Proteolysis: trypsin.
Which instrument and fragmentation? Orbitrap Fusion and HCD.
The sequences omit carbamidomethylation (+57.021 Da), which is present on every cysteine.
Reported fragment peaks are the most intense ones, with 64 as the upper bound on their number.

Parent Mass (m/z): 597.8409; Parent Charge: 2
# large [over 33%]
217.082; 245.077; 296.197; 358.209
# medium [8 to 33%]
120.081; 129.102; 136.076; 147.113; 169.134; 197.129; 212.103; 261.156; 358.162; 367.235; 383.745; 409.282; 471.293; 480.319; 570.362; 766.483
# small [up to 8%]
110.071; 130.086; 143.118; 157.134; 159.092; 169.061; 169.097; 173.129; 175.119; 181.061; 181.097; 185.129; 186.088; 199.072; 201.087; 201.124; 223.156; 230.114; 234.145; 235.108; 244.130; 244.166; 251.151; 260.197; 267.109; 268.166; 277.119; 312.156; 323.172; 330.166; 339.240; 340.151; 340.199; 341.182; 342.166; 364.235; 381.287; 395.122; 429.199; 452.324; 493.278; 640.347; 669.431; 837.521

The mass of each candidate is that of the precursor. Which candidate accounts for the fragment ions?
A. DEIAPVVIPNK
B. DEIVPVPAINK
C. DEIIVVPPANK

DEIAPVVIPNK, labeled A.

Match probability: 0.99
Fragment ions:
129.102 y1-H2O
130.086 y1-NH3
147.113 y1
157.134 int. IA-CO
169.097 int. AP
169.134 int. PV-CO
185.129 int. IA
197.129 int. PV
212.103 int. PN
217.082 a2
244.130 y2-NH3
245.077 b2
261.156 y2
268.166 int. APV
296.197 int. PVV
330.166 a3
340.151 b3-H2O
340.199 y3-H2O
341.182 y3-NH3
358.162 b3
358.209 y3
367.235 int. APVV
383.745 y7²⁺
409.282 int. PVVI
429.199 b4
471.293 y4
570.362 y5
669.431 y6
766.483 y7
837.521 y8